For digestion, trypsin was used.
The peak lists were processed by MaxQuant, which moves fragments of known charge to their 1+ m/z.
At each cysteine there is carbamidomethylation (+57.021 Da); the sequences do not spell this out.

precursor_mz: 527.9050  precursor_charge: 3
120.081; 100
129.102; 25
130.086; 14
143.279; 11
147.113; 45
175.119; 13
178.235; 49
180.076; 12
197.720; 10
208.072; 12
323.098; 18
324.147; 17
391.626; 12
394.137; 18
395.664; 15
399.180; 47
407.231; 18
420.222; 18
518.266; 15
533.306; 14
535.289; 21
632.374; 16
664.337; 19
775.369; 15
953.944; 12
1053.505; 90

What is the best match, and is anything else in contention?
FNHFEDQEQM(ox)IK (almost certain)

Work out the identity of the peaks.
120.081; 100 immonium F
129.102; 25 y1-H2O
130.086; 14 y1-NH3
143.279; 11 ?
147.113; 45 y1
175.119; 13 ?
178.235; 49 ?
180.076; 12 ?
197.720; 10 ?
208.072; 12 ?
323.098; 18 ?
324.147; 17 ?
391.626; 12 ?
394.137; 18 ?
395.664; 15 b6++
399.180; 47 b3
407.231; 18 y3
420.222; 18 ?
518.266; 15 y4-NH3
533.306; 14 ?
535.289; 21 y4
632.374; 16 ?
664.337; 19 y5
775.369; 15 y6-NH3
953.944; 12 ?
1053.505; 90 ?

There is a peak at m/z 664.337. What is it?
m/z 664.337 corresponds to y5, i.e. the last 5 residues (EQMIK), charge 1+.

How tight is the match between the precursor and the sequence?
Taking 527.9049 as the calculated m/z, the error equals +0.1 ppm.

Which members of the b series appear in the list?
b3 and b6.

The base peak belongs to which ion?
It is immonium F at m/z 120.081: the immonium ion of phenylalanine.